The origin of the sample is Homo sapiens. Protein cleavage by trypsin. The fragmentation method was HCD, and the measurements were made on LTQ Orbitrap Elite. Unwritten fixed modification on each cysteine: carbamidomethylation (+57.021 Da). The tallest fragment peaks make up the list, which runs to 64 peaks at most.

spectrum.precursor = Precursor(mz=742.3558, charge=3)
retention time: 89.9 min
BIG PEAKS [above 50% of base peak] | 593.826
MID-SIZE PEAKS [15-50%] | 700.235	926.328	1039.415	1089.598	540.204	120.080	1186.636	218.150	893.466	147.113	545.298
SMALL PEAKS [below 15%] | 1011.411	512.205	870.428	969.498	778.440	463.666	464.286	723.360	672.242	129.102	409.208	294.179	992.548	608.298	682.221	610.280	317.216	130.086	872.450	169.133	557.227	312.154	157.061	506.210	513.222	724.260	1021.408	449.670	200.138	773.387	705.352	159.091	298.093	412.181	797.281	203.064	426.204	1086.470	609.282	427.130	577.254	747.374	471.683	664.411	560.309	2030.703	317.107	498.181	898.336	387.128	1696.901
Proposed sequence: SDAEHCPELPPVDNSIFVAK (prob. 99%)
Modified residues: only the fixed ones
Molecular formula: C97H149N25O33S
Calculated mass: 2224.0470 Da
Precursor mass error: -0.7 ppm
Explained intensity: 76%
Measured neutral mass: 2224.046 Da
Termini: one end was not made by the enzyme
Interpreted peaks: imm F at 120.080; y(1)-H2O at 129.102; y(1)-NH3 at 130.086; y(1) at 147.113; y(2)-H2O at 200.138; b(2) at 203.064; y(2) at 218.150; internal PPV at 294.179; internal PVD at 312.154; internal DNS at 317.107; y(3) at 317.216; internal PPVD at 409.208; b(8)^2 at 463.666; y(4) at 464.286; b(5) at 540.204; y(10)^2 at 545.298; y(11)^2 at 593.826; internal PPVDNS at 610.280; y(6) at 664.411; a(6) at 672.242; b(6)-H2O at 682.221; b(6) at 700.235; y(7) at 778.440; b(7) at 797.281; y(8) at 893.466; a(8) at 898.336; b(8) at 926.328; y(9) at 992.548; b(9)-H2O at 1021.408; b(9) at 1039.415; y(10) at 1089.598; y(11) at 1186.636